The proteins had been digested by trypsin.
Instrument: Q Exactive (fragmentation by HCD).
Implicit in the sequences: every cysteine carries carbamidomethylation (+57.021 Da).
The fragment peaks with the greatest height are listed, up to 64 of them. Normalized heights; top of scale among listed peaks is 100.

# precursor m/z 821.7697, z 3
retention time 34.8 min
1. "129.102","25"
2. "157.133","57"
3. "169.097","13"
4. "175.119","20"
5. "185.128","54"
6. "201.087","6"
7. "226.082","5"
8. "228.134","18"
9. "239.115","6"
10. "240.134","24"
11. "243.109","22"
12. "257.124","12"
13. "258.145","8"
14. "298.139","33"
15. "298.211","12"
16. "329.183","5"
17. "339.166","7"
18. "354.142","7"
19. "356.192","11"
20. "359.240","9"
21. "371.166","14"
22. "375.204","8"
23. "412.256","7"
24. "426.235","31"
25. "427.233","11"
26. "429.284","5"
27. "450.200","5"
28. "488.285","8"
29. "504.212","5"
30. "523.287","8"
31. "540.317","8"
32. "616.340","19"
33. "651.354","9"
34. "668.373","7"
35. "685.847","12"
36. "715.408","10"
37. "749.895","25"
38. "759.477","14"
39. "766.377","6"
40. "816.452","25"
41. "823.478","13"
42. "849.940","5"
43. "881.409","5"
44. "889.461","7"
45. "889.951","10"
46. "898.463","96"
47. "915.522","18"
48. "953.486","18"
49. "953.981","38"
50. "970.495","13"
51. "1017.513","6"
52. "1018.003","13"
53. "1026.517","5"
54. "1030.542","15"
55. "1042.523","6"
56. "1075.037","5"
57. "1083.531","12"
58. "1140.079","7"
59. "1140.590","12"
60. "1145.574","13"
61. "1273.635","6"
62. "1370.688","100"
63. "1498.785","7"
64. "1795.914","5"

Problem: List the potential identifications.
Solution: AIINQQPAEKPQDDVTVQLAER
How sure: 99%

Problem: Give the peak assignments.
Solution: 175.119 -> y1; 488.285 -> y4; 616.340 -> y5; 715.408 -> y6; 816.452 -> y7; 915.522 -> y8; 1030.542 -> y9; 1145.574 -> y10; 1273.635 -> y11; 1370.688 -> y12; 685.847 -> y12²⁺; 1498.785 -> y13; 749.895 -> y13²⁺; 849.940 -> y15²⁺; 1795.914 -> y16; 898.463 -> y16²⁺; 1026.517 -> y18²⁺; 1083.531 -> y19²⁺; 1140.079 -> y20²⁺; 185.128 -> b2; 298.211 -> b3; 412.256 -> b4; 540.317 -> b5; 668.373 -> b6; 889.461 -> y16-H2O²⁺; 889.951 -> y16-NH3²⁺; 953.486 -> y17-H2O²⁺; 953.981 -> y17-NH3²⁺; 1017.513 -> y18-H2O²⁺; 1018.003 -> y18-NH3²⁺; 1075.037 -> y19-NH3²⁺; 523.287 -> b5-NH3; 766.377 -> b14-NH3²⁺; 157.133 -> a2; 169.097 -> internal-PA; 201.087 -> internal-AE; 228.134 -> internal-IN; 240.134 -> internal-EK-H2O; 243.109 -> internal-NQ; 257.124 -> internal-QQ; 258.145 -> internal-EK; 298.139 -> internal-PAE; 329.183 -> internal-AEK; 356.192 -> internal-INQ; 371.166 -> internal-NQQ; 426.235 -> internal-PAEK; 1140.590 -> y20²⁺ isotope

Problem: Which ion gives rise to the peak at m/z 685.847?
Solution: Assignment for m/z 685.847: y12²⁺, i.e. the last 12 residues (PQDDVTVQLAER), charge 2+.

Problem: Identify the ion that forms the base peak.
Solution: m/z 1370.688 is due to y12, that is, the last 12 residues (PQDDVTVQLAER), charge 1+.